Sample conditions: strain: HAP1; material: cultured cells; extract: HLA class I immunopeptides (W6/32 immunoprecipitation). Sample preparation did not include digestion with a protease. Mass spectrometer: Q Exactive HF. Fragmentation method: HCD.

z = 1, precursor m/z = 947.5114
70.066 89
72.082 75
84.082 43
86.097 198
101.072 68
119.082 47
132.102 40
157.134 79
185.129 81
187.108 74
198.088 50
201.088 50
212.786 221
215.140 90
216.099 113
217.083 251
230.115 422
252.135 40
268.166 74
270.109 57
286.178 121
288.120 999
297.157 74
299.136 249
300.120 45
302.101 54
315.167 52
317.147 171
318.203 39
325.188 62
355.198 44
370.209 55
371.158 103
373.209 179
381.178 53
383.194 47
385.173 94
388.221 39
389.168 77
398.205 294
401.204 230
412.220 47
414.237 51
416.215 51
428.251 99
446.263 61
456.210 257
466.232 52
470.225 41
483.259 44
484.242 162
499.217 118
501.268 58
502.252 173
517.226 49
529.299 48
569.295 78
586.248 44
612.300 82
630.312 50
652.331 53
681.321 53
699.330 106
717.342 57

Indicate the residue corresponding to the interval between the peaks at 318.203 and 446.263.
Spacing 128.060 -> glutamine (Q), residue mass 128.059.

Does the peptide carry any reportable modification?
Nope.

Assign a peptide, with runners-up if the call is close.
{"SEAITQSVL": "firm"}

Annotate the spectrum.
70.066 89 n/a
72.082 75 Imm-V
84.082 43 n/a
86.097 198 Imm-L/I
101.072 68 Imm-Q
119.082 47 n/a
132.102 40 y1
157.134 79 n/a
185.129 81 n/a
187.108 74 n/a
198.088 50 n/a
201.088 50 n/a
212.786 221 n/a
215.140 90 n/a
216.099 113 n/a
217.083 251 b2
230.115 422 n/a
252.135 40 n/a
268.166 74 int. AIT-H2O
270.109 57 n/a
286.178 121 int. AIT
288.120 999 b3
297.157 74 int. QSV-H2O
299.136 249 int. TQS-H2O
300.120 45 n/a
302.101 54 n/a
315.167 52 int. QSV
317.147 171 int. TQS
318.203 39 y3
325.188 62 n/a
355.198 44 n/a
370.209 55 n/a
371.158 103 n/a
373.209 179 a4
381.178 53 n/a
383.194 47 b4-H2O
385.173 94 n/a
388.221 39 n/a
389.168 77 n/a
398.205 294 n/a
401.204 230 b4
412.220 47 n/a
414.237 51 int. AITQ
416.215 51 int. TQSV
428.251 99 y4-H2O
446.263 61 y4
456.210 257 n/a
466.232 52 n/a
470.225 41 n/a
483.259 44 n/a
484.242 162 b5-H2O
499.217 118 n/a
501.268 58 n/a
502.252 173 b5
517.226 49 n/a
529.299 48 y5-H2O
569.295 78 n/a
586.248 44 n/a
612.300 82 b6-H2O
630.312 50 b6
652.331 53 n/a
681.321 53 n/a
699.330 106 b7-H2O
717.342 57 b7

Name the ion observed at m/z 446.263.
At m/z 446.263 the ion is y4, which denotes the last 4 residues (QSVL), charge 1+.

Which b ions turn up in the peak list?
b2, b3, b4, b5, b6 and b7.